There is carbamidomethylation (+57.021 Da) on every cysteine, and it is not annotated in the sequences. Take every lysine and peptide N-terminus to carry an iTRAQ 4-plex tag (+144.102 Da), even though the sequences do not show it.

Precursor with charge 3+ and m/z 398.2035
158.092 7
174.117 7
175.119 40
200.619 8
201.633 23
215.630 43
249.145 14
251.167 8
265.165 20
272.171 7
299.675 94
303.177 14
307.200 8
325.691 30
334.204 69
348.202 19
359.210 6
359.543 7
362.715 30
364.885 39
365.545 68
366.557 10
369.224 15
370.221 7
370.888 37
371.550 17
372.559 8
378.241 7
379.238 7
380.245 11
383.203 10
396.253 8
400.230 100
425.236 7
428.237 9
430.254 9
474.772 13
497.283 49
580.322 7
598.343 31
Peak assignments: 175.119 y1 +R, 303.177 y3 +GA, 400.230 y4 +P, 200.619 y4 2+, 497.283 y5 +P, 249.145 y5 2+, 430.254 b2 +RE, 215.630 b2 2+, 265.165 b3 2+ +V, 158.092 y1-NH3, 383.203 y4-NH3, 598.343 b4-H3PO4, 299.675 b4-H3PO4 2+, 348.202 b5-H3PO4 2+, 425.236 b7-H3PO4 2+, 365.545 precursor-H3PO4 3+
Suggested sequence: REVS[+79.9663]PPGAR
Conf.: very high
Modifications: phosphorylation on S4 | Molecular formula: C44[13C]3H82N16[15N]O17P | Share of listed intensity explained: 58% | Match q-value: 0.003 | Protein's organism: Homo sapiens | Order not fixed by the main ion series: R1-E2, G7-A8

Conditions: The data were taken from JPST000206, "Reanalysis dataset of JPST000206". Organism: Homo sapiens. The sample: strain: HCT116; material: cells; extract: IMAC phosphopeptide enrichment; itraq mix: metastatic clone (116, 117) and non-metastatic parent clone (114, 115). Proteolysis was carried out with trypsin. Acquisition instrument: LTQ Orbitrap Velos.